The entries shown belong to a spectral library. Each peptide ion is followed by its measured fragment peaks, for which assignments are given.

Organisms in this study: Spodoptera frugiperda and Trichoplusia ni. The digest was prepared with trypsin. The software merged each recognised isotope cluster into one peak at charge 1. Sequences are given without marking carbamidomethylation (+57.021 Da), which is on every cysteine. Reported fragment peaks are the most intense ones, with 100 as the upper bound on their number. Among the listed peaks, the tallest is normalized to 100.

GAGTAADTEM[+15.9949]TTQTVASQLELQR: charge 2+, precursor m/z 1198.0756
-----
110.071=3
129.066=6 b2+
131.082=4 int(GT-CO)
141.065=3 int(GT-H2O)
155.082=5 int(TA-H2O)
158.092=4 a3+
159.077=4 int(GT)
167.082=2
173.093=3 int(TA)
175.119=33 y1+
185.092=5
186.087=4 b3+
200.103=3
212.103=13 int(TQ-H2O)
217.082=3 int(DT)
226.119=3
230.113=8 int(TQ)
238.118=3
241.129=3
242.113=4
256.126=6
269.124=14 b4-H2O+
283.140=5
286.151=7 y2-NH3+
287.134=8 b4+
295.140=7
301.152=4 int(AGTA)
303.177=25 y2+
312.166=6
313.150=7
340.162=22 b5-H2O+
358.172=10 b5+
359.154=4 int(TAAD)
366.176=6
383.203=4
384.190=3
398.168=7
399.154=3
411.200=22 b6-H2O+
416.181=5
416.262=35 y3+
429.213=4 b6+
442.193=4
455.187=4
469.205=3
481.205=3
493.161=3 int(DTEM[+15.9949])
499.218=3
508.217=4
526.222=10 b7-H2O+
544.238=5 b7+
545.305=30 y4+
609.264=4
610.253=3
627.272=7 b8-H2O+
628.258=4
645.284=4 b8+
658.387=25 y5+
718.280=3
738.304=7
756.317=5 b9-H2O+
757.308=3
769.425=3 y6-NH3+
774.323=4 b9+
786.447=18 y6+
839.352=3
856.456=3 y7-NH3+
857.359=3 b10-CH4SO+
873.479=57 y7+
903.354=3 b10-H2O+
927.488=2 y8-NH3+
944.516=100 y8+
1043.586=43 y9+
1087.450=2
1126.616=3 y10-H2O+
1144.632=60 y10+
1254.690=4 y11-H2O+
1255.668=11 y11-NH3+
1272.693=40 y11+
1355.730=2 y12-H2O+
1356.720=3 y12-NH3+
1373.737=54 y12+
1456.767=3 y13-H2O+
1457.749=4 y13-NH3+
1458.775=2
1474.785=44 y13+
1539.800=3
1557.823=31 y14-CH4SO+
1621.830=6 y14+
1622.813=6
1623.850=3
1686.870=18 y15-CH4SO+
1688.859=3
1750.864=8 y15+
1787.912=17 y16-CH4SO+
1851.910=7 y16+
1902.945=15 y17-CH4SO+
1966.942=7 y17+
1973.973=3 y18-CH4SO+
1975.005=4
-----
Probability: 0.99